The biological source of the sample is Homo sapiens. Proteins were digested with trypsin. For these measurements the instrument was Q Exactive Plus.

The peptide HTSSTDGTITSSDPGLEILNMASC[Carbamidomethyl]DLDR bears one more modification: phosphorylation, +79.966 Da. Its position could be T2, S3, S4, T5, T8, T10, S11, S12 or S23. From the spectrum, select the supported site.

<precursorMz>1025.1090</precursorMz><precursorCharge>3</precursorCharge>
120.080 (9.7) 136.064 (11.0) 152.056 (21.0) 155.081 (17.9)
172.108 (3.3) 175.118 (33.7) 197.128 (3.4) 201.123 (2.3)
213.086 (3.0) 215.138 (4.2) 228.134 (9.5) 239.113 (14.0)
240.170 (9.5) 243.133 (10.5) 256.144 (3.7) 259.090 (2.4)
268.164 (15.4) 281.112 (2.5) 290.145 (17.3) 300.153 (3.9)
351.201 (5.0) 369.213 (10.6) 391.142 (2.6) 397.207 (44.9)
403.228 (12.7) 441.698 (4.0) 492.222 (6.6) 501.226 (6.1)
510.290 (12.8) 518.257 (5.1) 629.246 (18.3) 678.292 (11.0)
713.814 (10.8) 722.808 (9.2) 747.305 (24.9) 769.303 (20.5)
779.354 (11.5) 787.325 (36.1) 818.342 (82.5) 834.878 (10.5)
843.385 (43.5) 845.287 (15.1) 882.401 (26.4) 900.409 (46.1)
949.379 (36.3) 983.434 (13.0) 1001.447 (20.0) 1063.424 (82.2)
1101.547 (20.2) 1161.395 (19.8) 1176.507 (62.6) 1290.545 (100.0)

S23 accounts for y6 at 845.287, y9 at 1161.395 and b13 at 1290.545, which S12 cannot do. What is seen for y6 at 845.287, y9 at 1161.395 and b13 at 1290.545 fits S23 and does not fit S11. The evidence from b10 at 1001.447, y9 at 1161.395 and b13 at 1290.545 fits S23 and not T10. The modification resides on S23; written in full, HTSSTDGTITSSDPGLEILNMAS[Phospho]C[Carbamidomethyl]DLDR.

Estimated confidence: 0.99
Matched peaks: [(1290.545, "b13"), (818.342, "y7-H3PO4"), (1063.424, "y9-H3PO4"), (1176.507, "y10-H3PO4"), (900.409, "b9"), (397.207, "internal PGLE"), (949.379, "y8-H3PO4"), (787.325, "b8"), (175.118, "y1"), (882.401, "b9-H2O"), (747.305, "y6-H3PO4"), (769.303, "b8-H2O"), (1001.447, "b10"), (1161.395, "y9"), (629.246, "b6"), (155.081, "internal PG"), (290.145, "y2"), (268.164, "internal PGL"), (845.287, "y6"), (239.113, "b2"), (983.434, "b10-H2O"), (510.290, "internal PGLEI"), (403.228, "y3"), (779.354, "b16++"), (678.292, "y5"), (713.814, "b15-H2O++"), (834.878, "b17-H2O++"), (243.133, "internal LE"), (228.134, "internal LN"), (722.808, "b15++"), (492.222, "b10-H2O++"), (501.226, "b10++"), (518.257, "y4"), (215.138, "internal TI"), (441.698, "b9-H2O++"), (300.153, "internal GLE"), (197.128, "internal TI-H2O"), (213.086, "internal DP"), (391.142, "internal SSTD")]